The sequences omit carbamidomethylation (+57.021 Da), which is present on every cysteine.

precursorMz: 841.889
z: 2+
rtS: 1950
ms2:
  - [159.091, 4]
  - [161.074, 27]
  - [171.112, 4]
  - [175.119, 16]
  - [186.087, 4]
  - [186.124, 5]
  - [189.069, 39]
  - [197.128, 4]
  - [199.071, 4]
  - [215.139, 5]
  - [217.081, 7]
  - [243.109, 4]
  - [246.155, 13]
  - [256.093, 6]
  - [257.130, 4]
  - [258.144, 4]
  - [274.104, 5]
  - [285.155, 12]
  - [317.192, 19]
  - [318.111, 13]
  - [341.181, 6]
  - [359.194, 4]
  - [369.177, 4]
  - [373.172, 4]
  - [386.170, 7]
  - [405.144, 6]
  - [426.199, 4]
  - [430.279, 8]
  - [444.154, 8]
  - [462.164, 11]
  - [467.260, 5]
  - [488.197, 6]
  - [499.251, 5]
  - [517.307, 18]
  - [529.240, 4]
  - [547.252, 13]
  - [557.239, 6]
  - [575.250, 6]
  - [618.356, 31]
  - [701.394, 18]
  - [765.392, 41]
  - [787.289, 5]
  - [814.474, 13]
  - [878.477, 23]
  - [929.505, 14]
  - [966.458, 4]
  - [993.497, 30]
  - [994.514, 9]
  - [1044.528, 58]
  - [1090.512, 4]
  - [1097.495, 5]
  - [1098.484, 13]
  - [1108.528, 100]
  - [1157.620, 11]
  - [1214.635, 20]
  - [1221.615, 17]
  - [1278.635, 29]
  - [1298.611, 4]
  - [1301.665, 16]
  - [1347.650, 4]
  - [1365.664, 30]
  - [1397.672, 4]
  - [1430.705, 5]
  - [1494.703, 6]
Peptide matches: {"GMESGIDDIM[Oxidation]TSLAAR": "firm, 99%"}
Modifications: oxidation on M10; Theoretical neutral mass: 1681.7651 Da; Intensity explained: 85%; Bond coverage: 14 of 15; Observed mass: 1681.763 Da; Order not shown by the fragments: G1-M2
Annotation: 1108.528 (y10), 1044.528 (y10-CH4SO), 765.392 (y7), 189.069 (b2), 618.356 (y6), 993.497 (y9), 1365.664 (y13), 1278.635 (y12), 161.074 (a2), 878.477 (y8), 1214.635 (y12-CH4SO), 317.192 (y3), 517.307 (y5), 701.394 (y7-CH4SO), 1221.615 (y11), 1301.665 (y13-CH4SO), 175.119 (y1), 929.505 (y9-CH4SO), 246.155 (y2), 547.252 (a6), 318.111 (b3), 814.474 (y8-CH4SO), 462.164 (b5), 1157.620 (y11-CH4SO), 430.279 (y4), 444.154 (b5-H2O), 217.081 (internal-ES), 1494.703 (y14), 575.250 (b6), 557.239 (b6-H2O), 405.144 (b4), 256.093 (internal-ESG-H2O), 1430.705 (y14-CH4SO), 787.289 (b8-H2O), 274.104 (internal-ESG), 199.071 (internal-ES-H2O), 171.112 (internal-GI), 1090.512 (y10-H2O), 1347.650 (y13-H2O), 373.172 (internal-SGID), 258.144 (internal-SGI)

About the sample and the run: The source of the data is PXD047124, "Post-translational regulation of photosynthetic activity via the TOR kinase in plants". The sample comes from Nicotiana benthamiana. The sample: material: leaf; treatment: biotin labelling; time: 30 min; extract: streptavidin enrichment of biotinylated proteins. The enzyme used for digestion was trypsin. Note that the data were acquired on Q Exactive with HCD fragmentation.